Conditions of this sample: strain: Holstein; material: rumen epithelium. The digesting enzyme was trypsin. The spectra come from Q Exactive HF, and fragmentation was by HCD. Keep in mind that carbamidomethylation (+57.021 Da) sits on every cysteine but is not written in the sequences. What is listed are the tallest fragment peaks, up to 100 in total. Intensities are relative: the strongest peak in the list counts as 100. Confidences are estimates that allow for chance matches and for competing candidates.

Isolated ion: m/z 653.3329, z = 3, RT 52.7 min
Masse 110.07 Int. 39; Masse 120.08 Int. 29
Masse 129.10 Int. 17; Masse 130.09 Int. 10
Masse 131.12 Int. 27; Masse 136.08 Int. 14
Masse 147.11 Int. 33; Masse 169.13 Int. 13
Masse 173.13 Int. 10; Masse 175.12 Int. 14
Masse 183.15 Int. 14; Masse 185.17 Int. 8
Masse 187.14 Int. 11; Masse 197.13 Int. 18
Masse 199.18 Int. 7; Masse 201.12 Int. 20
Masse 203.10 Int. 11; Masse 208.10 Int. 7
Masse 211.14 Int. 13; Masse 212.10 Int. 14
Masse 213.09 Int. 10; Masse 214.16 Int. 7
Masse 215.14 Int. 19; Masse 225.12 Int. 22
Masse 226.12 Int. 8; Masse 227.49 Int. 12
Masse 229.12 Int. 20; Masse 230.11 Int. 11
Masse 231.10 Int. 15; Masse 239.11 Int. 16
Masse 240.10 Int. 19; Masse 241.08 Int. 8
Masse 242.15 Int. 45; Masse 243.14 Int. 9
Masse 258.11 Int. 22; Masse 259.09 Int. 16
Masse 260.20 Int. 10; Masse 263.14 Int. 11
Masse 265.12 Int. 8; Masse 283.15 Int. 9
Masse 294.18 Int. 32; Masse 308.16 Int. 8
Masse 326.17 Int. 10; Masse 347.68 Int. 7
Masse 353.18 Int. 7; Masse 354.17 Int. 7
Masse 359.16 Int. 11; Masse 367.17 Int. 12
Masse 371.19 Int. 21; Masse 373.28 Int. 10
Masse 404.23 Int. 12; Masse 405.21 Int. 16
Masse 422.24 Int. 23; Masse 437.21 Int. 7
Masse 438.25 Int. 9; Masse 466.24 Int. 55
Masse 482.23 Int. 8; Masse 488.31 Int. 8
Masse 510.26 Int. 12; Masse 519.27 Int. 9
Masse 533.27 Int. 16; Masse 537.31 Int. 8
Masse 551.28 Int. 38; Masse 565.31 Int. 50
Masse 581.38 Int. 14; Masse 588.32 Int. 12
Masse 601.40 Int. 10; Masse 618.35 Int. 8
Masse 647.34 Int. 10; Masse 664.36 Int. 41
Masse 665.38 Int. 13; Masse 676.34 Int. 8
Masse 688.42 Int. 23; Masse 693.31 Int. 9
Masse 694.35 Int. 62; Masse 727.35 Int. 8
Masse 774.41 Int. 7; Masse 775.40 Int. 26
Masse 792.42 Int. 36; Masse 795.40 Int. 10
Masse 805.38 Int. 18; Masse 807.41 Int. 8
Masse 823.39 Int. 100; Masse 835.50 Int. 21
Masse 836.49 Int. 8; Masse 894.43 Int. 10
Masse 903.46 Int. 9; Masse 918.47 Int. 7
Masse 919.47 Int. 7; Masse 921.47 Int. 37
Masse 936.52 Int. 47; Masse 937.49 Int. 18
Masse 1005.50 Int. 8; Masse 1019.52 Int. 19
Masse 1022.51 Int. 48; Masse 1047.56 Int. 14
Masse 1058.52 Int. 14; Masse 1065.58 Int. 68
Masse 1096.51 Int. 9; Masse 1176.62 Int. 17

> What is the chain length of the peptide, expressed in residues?
Its length is 16 residues.

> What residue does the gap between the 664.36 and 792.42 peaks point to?
The interval measures 128.06 and matches glutamine (Q), residue mass 128.06.

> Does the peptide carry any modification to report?
None to report.

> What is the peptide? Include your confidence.
  HTQVVEELTEQLEQFK [0.99]

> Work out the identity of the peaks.
110.07 (immonium H), 120.08 (immonium F), 129.10 (y(1)-H2O), 130.09 (y(1)-NH3), 147.11 (y(1)), 187.14 (int. LT-CO), 197.13 (int. LT-H2O), 201.12 (int. VE-CO), 212.10 (int. TQ-H2O), 215.14 (int. LT), 225.12 (int. EL-H2O), 229.12 (int. VE), 230.11 (int. TQ), 239.11 (b(2)), 240.10 (int. EQ-H2O), 242.15 (int. QL), 243.14 (int. EL), 258.11 (int. EQ), 259.09 (int. EE), 294.18 (y(2)), 347.68 (b(6)^2+), 353.18 (int. EQL-H2O), 359.16 (int. TEQ), 367.17 (b(3)), 371.19 (int. EQL), 404.23 (y(3)-H2O), 405.21 (y(3)-NH3), 422.24 (y(3)), 438.25 (a(4)), 466.24 (b(4)), 510.26 (b(9)-H2O^2+), 519.27 (b(9)^2+), 533.27 (y(4)-H2O), 537.31 (a(5)), 551.28 (y(4)), 565.31 (b(5)), 664.36 (y(5)), 676.34 (b(6)-H2O), 694.35 (b(6)), 774.41 (y(6)-H2O), 775.40 (y(6)-NH3), 792.42 (y(6)), 795.40 (a(7)), 805.38 (b(7)-H2O), 823.39 (b(7)), 903.46 (y(7)-H2O), 918.47 (b(8)-H2O), 919.47 (b(8)-H2O isotope), 921.47 (y(7)), 1019.52 (b(9)-H2O), 1022.51 (y(8))

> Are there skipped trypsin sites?
No, none.

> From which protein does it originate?
Myosin-11 (MYH11, A0A3Q1LWN6), residues 1208 to 1223.

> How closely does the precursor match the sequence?
Expected m/z 653.3337; deviation -1.2 ppm.

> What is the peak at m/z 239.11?
Peak at m/z 239.11, assigned b(2): the first 2 residues (HT), charge 1+.